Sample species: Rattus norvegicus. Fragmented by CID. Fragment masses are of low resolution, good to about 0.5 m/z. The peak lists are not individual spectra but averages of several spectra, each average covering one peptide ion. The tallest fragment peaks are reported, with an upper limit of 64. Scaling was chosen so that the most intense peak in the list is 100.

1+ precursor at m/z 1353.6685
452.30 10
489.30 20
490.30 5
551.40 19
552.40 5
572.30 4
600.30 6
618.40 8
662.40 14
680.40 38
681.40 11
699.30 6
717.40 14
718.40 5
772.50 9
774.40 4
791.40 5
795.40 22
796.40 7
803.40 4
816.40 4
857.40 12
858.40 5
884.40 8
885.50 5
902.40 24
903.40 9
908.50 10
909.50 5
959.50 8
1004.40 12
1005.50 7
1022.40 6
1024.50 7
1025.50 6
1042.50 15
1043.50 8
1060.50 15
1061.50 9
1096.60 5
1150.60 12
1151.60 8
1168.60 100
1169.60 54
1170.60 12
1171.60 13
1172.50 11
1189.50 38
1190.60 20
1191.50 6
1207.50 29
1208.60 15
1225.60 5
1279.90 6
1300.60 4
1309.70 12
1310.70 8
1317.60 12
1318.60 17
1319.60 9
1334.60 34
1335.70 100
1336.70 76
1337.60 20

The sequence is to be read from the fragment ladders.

The precursor ion at m/z 1353.6685 carries charge 1+, so its neutral mass is 1352.661 Da.

In the y series, reading runs from the C-terminus and begins at water plus a proton (19.018):
y? 452.30: +433.28 = a gap (residues unknown)
y? 551.40: +99.10 = V
y? 680.40: +129.00 = E
y? 795.40: +115.00 = D
y? 908.50: +113.10 = L/I
y? 1168.60: +260.10 = a gap (could be E + M, or F + L/I, or L/I + M(+15.99), or P + Y, in either order)
Mass difference, last y ion to MH+: 185.07 = a gap (could be A + N, or G + K/Q, in either order)

Starting from a proton (1.007), the b series reads from the N-terminus:
b? 803.40: +802.39 = a gap (residues unknown)
b? 902.40: +99.00 = V
b? 959.50: +57.10 = G
b? 1060.50: +101.00 = T
b? 1207.50: +147.00 = F
Interval from the last b ion to the full peptide (MH+ less H2O): 128.16 = K/Q

These singly charged ions give only part of the sequence: {185.07}{260.10}LDEVGTF(K/Q). L is written for L/I.

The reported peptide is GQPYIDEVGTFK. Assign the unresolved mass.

185.07 Da is GQ, whose residues add up to 185.080.
260.10 Da is PY, whose residues add up to 260.116.
Its calculated mass is 1352.661 Da, and the precursor gives 1352.661.

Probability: 0.99
Assigned peaks: y4 at 452.30, y5 at 551.40, y5 isotope at 552.40, y6-H2O at 662.40, y6 at 680.40, y6 isotope at 681.40, y7 at 795.40, y7 isotope at 796.40, b7 at 803.40, b8-H2O at 884.40, b8-H2O isotope at 885.50, b8 at 902.40, b8 isotope at 903.40, y8 at 908.50, y8 isotope at 909.50, b9 at 959.50, b10-H2O at 1042.50, b10-H2O isotope at 1043.50, b10 at 1060.50, b10 isotope at 1061.50, y10-H2O at 1150.60, y10-H2O isotope at 1151.60, y10 at 1168.60, y10 isotope at 1169.60, b11-H2O at 1189.50, b11-H2O isotope at 1190.60, b11 at 1207.50, b11 isotope at 1208.60, prec-H2O at 1335.70